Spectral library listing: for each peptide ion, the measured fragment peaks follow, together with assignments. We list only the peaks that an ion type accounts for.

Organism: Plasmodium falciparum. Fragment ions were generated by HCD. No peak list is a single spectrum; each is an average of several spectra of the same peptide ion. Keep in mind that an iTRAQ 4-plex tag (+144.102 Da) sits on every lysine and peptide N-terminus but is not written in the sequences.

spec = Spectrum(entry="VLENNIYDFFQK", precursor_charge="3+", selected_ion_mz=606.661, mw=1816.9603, peaks=[(136.076, 808, "Imm-Y"), (145.109, 350, "cleaved tag"), (200.140, 44, "NI-CO internal"), (216.183, 121, "a1"), (228.135, 38, "NI internal"), (229.094, 48, "NN internal"), (235.109, 139, "DF-CO internal"), (244.178, 305, "b1"), (251.104, 67, "YD-CO internal"), (263.104, 73, "DF internal"), (276.135, 37, "FQ internal"), (279.099, 179, "YD internal"), (291.216, 965, "y1"), (357.263, 290, "b2"), (401.265, 228, "y2-H2O"), (402.248, 544, "y2-NH3"), (419.276, 335, "y2"), (426.168, 63, "YDF internal"), (458.312, 61, "a3"), (471.222, 42, "LENN internal"), (486.307, 427, "b3"), (566.345, 424, "y3"), (572.356, 46, "a4"), (600.350, 611, "b4"), (686.399, 184, "a5"), (696.386, 51, "b5-H2O"), (697.368, 127, "b5-NH3"), (713.414, 258, "y4"), (714.394, 1000, "b5"), (827.481, 118, "b6"), (828.435, 158, "y5"), (991.505, 127, "y6"), (1105.569, 31, "b8")])
How sure: confident

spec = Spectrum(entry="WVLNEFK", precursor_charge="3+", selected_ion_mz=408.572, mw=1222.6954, peaks=[(102.055, 91, "Imm-E"), (145.109, 239, "cleaved tag"), (159.092, 36, "Imm-W"), (273.206, 36, "y1-H2O"), (274.191, 17, "y1-NH3"), (291.217, 1000, "y1"), (303.197, 21, "a1"), (331.191, 205, "b1"), (402.265, 13, "a2"), (421.260, 32, "y2-NH3"), (430.260, 150, "b2"), (438.287, 134, "y2"), (543.346, 44, "b3"), (549.320, 26, "y3-H2O"), (567.330, 12, "y3"), (657.390, 20, "b4")])
How sure: confident

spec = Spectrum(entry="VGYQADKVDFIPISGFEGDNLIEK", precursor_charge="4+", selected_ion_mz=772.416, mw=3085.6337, peaks=[(136.076, 234, "Imm-Y"), (145.108, 203, "cleaved tag"), (173.056, 45, "GD internal"), (177.102, 101, "GF-CO internal"), (183.149, 248, "IP-CO internal"), (200.140, 67, "NL-CO internal"), (201.124, 70, "IS internal"), (205.098, 57, "GF internal"), (211.144, 128, "IP internal"), (228.135, 86, "NL internal"), (230.077, 67, "DN internal"), (244.178, 60, "b1"), (277.118, 73, "FE internal"), (280.166, 78, "PIS-H2O internal"), (287.099, 62, "GDN internal"), (291.215, 889, "y1"), (292.130, 53, "YQ internal"), (298.176, 95, "PIS internal"), (355.198, 88, "PISG internal"), (402.247, 278, "y2-H2O"), (420.258, 648, "y2"), (436.268, 55, "a3"), (464.263, 70, "b3"), (487.300, 49, "DKV internal"), (525.796, 94, "b7++"), (533.343, 590, "y3"), (575.331, 86, "b8++"), (592.323, 79, "b4"), (632.844, 1000, "b9++"), (646.427, 120, "y4"), (706.378, 899, "b10++"), (753.915, 50, "b11-H2O++"), (760.470, 89, "y5"), (762.920, 628, "b11++"), (778.387, 123, "b6"), (811.448, 66, "b12++"), (915.495, 45, "y7-NH3"), (932.519, 158, "y7"), (1061.563, 59, "y8"), (1264.680, 61, "b9"), (1411.749, 65, "b10"), (1524.832, 69, "b11")])
How sure: confident